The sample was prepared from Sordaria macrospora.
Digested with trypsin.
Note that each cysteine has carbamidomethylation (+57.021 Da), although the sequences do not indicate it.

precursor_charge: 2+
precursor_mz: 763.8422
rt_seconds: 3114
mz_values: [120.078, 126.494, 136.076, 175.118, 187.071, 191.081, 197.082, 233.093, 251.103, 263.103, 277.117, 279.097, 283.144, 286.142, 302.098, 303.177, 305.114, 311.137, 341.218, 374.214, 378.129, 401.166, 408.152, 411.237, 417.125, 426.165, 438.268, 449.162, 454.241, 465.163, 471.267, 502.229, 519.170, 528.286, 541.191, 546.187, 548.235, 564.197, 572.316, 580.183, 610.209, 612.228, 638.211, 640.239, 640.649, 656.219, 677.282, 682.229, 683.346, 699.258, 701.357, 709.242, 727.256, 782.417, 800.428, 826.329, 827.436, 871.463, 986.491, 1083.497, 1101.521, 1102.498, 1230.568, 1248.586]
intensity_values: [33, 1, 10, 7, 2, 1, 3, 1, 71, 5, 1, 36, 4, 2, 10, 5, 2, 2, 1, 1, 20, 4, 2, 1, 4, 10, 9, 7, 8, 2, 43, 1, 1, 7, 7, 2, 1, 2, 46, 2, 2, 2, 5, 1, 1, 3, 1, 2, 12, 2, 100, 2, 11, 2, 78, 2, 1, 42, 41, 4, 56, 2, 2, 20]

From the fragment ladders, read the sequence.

A precursor at m/z 763.8422 with charge 2+ means a neutral mass of 1525.670 Da.

From a start of water plus a proton (19.018), the y ions read from the C-terminal end:
y1 175.118: +156.100 = R
y? 303.177: +128.059 = a mass that would fit Q, or A + G
y? 374.214: +71.037 = A
y? 471.267: +97.053 = P
y? 572.316: +101.049 = T
y? 701.357: +129.041 = E
y? 800.428: +99.071 = V
y? 871.463: +71.035 = A
y? 986.491: +115.028 = D
y? 1101.521: +115.030 = D
y? 1248.586: +147.065 = F
From the end of the y ladder to the whole peptide (MH+): 278.09 = a mass that would fit D + Y, or F + M, or M + M(+15.99)

b ions: N-terminus first, starting mass one proton (1.007):
b2 279.097: +278.090 = a mass that would fit D + Y, or F + M, or M + M(+15.99)
b3 426.165: +147.068 = F
b4 541.191: +115.026 = D
b5 656.219: +115.028 = D
b6 727.256: +71.037 = A
b7 826.329: +99.073 = V

That gives {278.090}FDDAVETPA{128.059}R; these steps do not settle the rest.

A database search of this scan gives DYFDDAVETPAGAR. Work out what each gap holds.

- DY: calculated 278.090, observed 278.090
- GA: calculated 128.059, observed 128.059
Peptide mass: 1525.669 Da (calculated).

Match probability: 99%
Identified fragments:
175.118 y1
303.177 y3
374.214 y4
471.267 y5
572.316 y6
701.357 y7
800.428 y8
871.463 y9
986.491 y10
1101.521 y11
1248.586 y12
279.097 b2
426.165 b3
541.191 b4
656.219 b5
727.256 b6
826.329 b7
454.241 y5-NH3
683.346 y7-H2O
782.417 y8-H2O
1083.497 y11-H2O
1230.568 y12-H2O
408.152 b3-H2O
638.211 b5-H2O
709.242 b6-H2O
251.103 a2
699.258 a6
187.071 DA internal
263.103 FD internal
283.144 YF-CO internal
302.098 DDA internal
311.137 YF internal
378.129 FDD internal
401.166 DDAV internal
136.076 imm. Y